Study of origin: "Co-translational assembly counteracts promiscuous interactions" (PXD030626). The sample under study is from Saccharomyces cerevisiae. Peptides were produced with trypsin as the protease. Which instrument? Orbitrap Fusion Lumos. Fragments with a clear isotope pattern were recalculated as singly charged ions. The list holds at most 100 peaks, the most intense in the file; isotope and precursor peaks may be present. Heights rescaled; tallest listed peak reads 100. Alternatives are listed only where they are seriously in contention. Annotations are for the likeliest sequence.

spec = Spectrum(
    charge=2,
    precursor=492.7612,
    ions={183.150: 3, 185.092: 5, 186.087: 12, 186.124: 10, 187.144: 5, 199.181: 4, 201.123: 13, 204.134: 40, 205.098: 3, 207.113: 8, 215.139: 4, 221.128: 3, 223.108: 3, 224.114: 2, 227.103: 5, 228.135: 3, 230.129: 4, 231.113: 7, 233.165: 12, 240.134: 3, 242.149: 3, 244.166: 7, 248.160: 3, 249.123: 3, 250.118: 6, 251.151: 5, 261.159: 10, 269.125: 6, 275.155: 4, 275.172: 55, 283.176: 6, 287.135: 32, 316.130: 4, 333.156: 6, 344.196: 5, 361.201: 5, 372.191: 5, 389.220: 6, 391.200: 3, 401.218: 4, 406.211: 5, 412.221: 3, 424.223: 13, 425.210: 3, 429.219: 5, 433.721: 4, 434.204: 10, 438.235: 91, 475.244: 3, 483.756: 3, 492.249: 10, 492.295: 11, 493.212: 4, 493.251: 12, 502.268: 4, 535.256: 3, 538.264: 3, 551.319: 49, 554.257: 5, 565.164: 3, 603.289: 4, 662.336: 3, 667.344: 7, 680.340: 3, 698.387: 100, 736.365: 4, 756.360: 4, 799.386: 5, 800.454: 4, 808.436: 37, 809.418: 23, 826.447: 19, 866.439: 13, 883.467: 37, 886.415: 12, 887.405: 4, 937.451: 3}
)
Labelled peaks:
  204.134 y2 +GK
  275.172 y3 +A
  438.235 y4 +Y
  551.319 y5 +I
  698.387 y6 +F
  826.447 y7 +Q
  883.467 y8 +G
  287.135 b3 +TGQ
  434.204 b4 +F
  186.124 y2-H2O
  809.418 y7-NH3
  866.439 y8-NH3
  433.721 y8-NH3^2+
  269.125 b3-H2O
  406.211 a4
  483.756 p-H2O^2+
  186.087 int GQ
  233.165 int FI-CO
  261.159 int FI
  333.156 int GQF
  389.220 int QFI
  424.223 int FIY
Assignment: TGQFIYAGK
Probability correct: 0.99
Molecular formula: C46H69N11O13 | Explained intensity: 65% | Cleavages seen: 7 of 8 | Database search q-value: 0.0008 | Source protein: Large ribosomal subunit protein uL2B (RPL2B, P0CX46) | Position in protein: 84-92 | Termini: one end was not made by the enzyme